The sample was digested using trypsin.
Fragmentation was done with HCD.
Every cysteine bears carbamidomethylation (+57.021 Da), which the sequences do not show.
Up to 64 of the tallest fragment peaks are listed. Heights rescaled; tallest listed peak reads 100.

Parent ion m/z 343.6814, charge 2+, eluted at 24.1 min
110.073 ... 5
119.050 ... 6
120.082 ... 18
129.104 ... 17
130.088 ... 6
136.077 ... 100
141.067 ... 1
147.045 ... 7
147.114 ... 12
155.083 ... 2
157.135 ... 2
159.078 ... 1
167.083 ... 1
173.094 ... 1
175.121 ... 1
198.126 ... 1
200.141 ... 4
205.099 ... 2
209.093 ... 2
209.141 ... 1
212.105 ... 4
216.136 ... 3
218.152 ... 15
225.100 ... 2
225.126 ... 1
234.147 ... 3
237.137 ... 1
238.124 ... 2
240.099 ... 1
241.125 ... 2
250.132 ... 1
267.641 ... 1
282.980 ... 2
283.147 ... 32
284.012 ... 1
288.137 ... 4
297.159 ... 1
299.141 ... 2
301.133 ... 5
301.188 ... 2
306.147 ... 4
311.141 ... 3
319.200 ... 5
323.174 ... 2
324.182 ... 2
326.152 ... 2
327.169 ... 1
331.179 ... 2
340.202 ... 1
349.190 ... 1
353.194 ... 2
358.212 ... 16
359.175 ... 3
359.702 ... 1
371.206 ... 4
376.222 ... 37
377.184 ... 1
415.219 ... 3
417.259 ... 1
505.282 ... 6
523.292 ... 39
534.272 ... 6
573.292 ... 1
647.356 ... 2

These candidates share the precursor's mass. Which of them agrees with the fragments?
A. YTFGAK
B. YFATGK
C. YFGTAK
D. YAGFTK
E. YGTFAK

C; YFGTAK.

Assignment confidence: 0.99
Annotation:
120.082: immonium F
129.104: y1-H2O
130.088: y1-NH3
136.077: immonium Y
141.067: int(GT-H2O)
147.114: y1
155.083: int(TA-H2O)
159.078: int(GT)
173.094: int(TA)
200.141: y2-H2O
205.099: int(FG)
218.152: y2
283.147: a2
288.137: int(FGT-H2O)
301.188: y3-H2O
306.147: int(FGT)
311.141: b2
319.200: y3
358.212: y4-H2O
376.222: y4
377.184: int(FGTA)
505.282: y5-H2O
523.292: y5